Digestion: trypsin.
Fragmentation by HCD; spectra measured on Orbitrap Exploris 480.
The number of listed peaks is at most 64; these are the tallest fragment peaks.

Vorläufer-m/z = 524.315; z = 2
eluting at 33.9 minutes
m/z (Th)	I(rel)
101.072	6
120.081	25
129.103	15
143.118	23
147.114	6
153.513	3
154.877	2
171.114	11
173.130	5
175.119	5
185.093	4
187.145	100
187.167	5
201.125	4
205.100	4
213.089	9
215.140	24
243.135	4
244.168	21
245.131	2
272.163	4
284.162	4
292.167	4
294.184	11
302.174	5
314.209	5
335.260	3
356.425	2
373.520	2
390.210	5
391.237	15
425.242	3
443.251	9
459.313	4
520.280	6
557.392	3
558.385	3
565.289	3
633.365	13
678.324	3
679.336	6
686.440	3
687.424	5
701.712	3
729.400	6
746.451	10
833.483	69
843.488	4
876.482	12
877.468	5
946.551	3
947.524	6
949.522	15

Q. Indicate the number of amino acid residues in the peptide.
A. Its length is 9 residues.

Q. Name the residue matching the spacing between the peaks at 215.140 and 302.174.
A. The step is 87.034; serine (S) has residue mass 87.032 and matches it.

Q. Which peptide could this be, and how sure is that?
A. TLSLLEFPK [90%]

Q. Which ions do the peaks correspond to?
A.
- imm F, 120.081
- y1-H2O, 129.103
- y1, 147.114
- LS-CO internal, 173.130
- a2, 187.145
- LS internal, 201.125
- b2, 215.140
- LE internal, 243.135
- y2, 244.168
- FP internal, 245.131
- b3-H2O, 284.162
- b3, 302.174
- LSL internal, 314.209
- y3, 391.237
- SLLE internal, 443.251
- y4, 520.280
- y5, 633.365
- y6, 746.451
- y7, 833.483

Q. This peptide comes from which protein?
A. Endonuclease MutS2 (mutS2, A0A4P6HK61, Solidesulfovibrio carbinolicus), residues 5 to 13.

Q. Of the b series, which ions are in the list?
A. b2 and b3.

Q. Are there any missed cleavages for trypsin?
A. It has none.